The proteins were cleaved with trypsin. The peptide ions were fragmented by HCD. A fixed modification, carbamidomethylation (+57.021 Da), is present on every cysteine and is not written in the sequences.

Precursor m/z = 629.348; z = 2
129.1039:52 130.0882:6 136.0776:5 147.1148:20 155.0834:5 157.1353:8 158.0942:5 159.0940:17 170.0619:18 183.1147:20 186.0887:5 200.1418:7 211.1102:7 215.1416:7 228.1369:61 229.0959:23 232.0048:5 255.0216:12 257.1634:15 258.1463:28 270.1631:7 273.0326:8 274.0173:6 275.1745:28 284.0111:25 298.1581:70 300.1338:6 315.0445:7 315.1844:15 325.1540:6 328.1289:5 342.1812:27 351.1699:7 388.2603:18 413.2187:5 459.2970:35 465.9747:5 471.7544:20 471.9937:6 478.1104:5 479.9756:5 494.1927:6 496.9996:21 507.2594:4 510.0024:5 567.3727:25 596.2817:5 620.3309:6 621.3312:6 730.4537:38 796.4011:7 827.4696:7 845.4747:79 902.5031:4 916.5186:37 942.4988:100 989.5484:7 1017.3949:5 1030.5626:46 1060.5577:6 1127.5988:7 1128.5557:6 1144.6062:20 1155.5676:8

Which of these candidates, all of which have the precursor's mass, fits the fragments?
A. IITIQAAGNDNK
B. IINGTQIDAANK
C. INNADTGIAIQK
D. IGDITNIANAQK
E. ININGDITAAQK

C, namely INNADTGIAIQK.

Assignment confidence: high, 99%
Peak annotations: {"845.4747": "y8", "228.1369": "b2", "129.1039": "y1-H2O", "1030.5626": "y10", "730.4537": "y7", "916.5186": "y9", "459.2970": "y4", "275.1745": "y2", "258.1463": "y2-NH3", "342.1812": "b3", "229.0959": "int NN", "147.1148": "y1", "1144.6062": "y11", "388.2603": "y3", "257.1634": "y2-H2O", "211.1102": "b2-NH3", "827.4696": "y8-H2O", "200.1418": "a2", "130.0882": "y1-NH3", "325.1540": "b3-NH3", "300.1338": "int NNA", "186.0887": "int NA", "158.0942": "int NA-CO", "413.2187": "b4"}